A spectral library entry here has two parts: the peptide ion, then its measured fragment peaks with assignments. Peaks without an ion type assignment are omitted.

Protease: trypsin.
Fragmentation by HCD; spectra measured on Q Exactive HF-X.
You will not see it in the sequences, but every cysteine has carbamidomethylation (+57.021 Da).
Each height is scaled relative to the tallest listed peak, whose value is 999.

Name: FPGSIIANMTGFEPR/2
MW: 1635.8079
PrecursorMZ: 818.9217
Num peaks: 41
104.055 48 immonium M
120.082 329 immonium F
155.083 109 internal PG
173.131 58 internal SI-28
175.121 97 y1
201.126 70 internal SI
217.136 284 a2
224.106 136 internal PGS-18
227.179 42 internal II
240.138 56 internal GSI-18
242.117 209 internal PGS
245.131 189 b2
255.149 158 y2-17
258.149 66 internal GSI
272.175 775 y2
302.153 136 b3
355.202 301 internal PGSI
361.193 99 a4
371.175 219 b4-18
389.186 261 b4
401.219 85 y3
468.289 180 internal PGSII
474.277 323 a5
484.262 274 b5-18
502.272 239 b5
539.328 95 internal PGSIIA
587.366 141 a6
597.349 60 b6-18
605.315 183 y5
615.357 109 b6
706.360 339 y6
745.387 360 y14^2
800.434 58 b8
809.917 92 precursor-18^2
837.401 212 y7
951.448 477 y8
1022.485 999 y9
1135.571 963 y10
1248.659 229 y11
1335.689 106 y12
1392.711 340 y13
Assignment confidence: secure